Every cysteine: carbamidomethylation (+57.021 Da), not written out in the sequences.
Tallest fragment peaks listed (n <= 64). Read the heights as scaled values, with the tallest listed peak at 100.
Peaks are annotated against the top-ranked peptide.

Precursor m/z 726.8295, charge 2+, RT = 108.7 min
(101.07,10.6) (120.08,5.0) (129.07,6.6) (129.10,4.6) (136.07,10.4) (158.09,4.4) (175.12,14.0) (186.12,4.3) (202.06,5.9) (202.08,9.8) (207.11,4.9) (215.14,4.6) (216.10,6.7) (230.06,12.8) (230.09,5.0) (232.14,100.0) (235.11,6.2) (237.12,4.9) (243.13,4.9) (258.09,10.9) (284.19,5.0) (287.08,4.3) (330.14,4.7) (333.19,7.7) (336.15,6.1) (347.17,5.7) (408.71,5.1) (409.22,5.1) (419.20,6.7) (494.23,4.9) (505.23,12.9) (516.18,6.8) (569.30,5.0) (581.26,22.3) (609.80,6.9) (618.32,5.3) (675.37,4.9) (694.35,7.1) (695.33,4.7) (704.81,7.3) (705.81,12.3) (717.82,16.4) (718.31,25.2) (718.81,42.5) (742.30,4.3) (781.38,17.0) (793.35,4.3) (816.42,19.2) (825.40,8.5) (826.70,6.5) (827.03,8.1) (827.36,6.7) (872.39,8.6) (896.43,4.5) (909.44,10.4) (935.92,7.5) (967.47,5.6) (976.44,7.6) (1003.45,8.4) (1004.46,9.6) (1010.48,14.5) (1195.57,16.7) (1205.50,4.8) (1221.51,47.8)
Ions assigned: no ion series assigned
Ranking: no peptide assigned
Measured neutral mass: 1451.644 Da

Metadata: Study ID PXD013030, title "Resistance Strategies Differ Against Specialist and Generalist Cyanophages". Sample conditions: organism: Synechococcus; treatment: cyanophage infection. Enzyme: trypsin. Which instrument and fragmentation? Q Exactive and HCD.